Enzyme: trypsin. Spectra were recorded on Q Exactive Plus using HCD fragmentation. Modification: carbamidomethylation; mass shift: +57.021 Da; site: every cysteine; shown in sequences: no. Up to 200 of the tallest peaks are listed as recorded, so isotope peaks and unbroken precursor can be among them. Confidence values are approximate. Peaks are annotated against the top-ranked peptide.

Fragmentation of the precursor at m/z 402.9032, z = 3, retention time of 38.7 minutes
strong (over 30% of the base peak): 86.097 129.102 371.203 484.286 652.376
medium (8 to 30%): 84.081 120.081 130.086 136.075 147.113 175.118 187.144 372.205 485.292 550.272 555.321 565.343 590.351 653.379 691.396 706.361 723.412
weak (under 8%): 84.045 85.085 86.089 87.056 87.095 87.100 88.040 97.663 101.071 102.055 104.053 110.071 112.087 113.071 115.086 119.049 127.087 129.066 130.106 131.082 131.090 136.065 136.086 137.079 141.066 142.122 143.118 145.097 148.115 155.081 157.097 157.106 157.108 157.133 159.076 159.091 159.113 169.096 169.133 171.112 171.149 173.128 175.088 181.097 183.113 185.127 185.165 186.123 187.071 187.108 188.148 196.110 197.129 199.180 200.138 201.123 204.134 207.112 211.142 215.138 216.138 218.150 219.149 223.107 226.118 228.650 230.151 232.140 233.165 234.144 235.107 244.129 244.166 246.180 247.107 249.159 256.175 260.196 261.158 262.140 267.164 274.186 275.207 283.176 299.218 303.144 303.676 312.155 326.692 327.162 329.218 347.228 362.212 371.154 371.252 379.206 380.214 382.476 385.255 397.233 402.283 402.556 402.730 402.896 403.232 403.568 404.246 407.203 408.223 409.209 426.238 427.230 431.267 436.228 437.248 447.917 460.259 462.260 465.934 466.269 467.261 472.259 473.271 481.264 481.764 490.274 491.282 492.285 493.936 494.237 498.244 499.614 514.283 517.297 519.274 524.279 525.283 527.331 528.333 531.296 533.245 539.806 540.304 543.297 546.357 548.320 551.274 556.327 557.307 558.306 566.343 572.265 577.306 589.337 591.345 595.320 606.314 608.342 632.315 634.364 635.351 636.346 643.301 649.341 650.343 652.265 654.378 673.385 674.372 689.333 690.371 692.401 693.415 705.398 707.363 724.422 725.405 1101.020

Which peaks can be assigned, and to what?
y1 +K = 147.113, y2 +V = 246.180, y4 +YR = 565.343, y4++ = 283.176, y5 +S = 652.376, y5++ = 326.692, y6 +A = 723.412, y6++ = 362.212, b2 +RV = 256.175, b3 +N[+0.9840] = 371.203, b4 +I = 484.286, b5 +A = 555.321, b8++ +SYR = 481.264, y1-H2O = 129.102, y1-NH3 = 130.086, y3-NH3 = 385.255, y4-NH3 = 548.320, y5-H2O = 634.364, y5-NH3 = 635.351, y6-H2O = 705.398, b2-NH3++ = 120.081, b4-NH3 = 467.261, b8-H2O++ = 472.259, a5 = 527.331, internal AS-CO = 131.082, internal AS-H2O = 141.066, internal IA-CO = 157.133, internal AS = 159.076, internal IA = 185.127, internal SYR = 407.203, immonium K-NH3 = 84.081, immonium L/I = 86.097, immonium R-NH3 = 112.087, immonium Y = 136.075, immonium K-NH3 iso1 = 85.085, immonium L/I iso1 = 87.100, y1-H2O iso1 = 130.106, y1-NH3 iso1 = 131.090, immonium Y iso1 = 137.079, y1 iso1 = 148.115, b3 iso1 = 372.205, b8++ iso1 = 481.764, b4 iso1 = 485.292, a5 iso1 = 528.333, b5 iso1 = 556.327, y4 iso1 = 566.343, y5 iso1 = 653.379, y5 iso2 = 654.378, y6 iso1 = 724.422

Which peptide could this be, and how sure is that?
RVN[+0.9840]IASYRVK [almost certain, 99%]

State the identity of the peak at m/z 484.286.
The ion at m/z 484.286 is b4, corresponding to the first 4 residues (RVNI), charge 1+.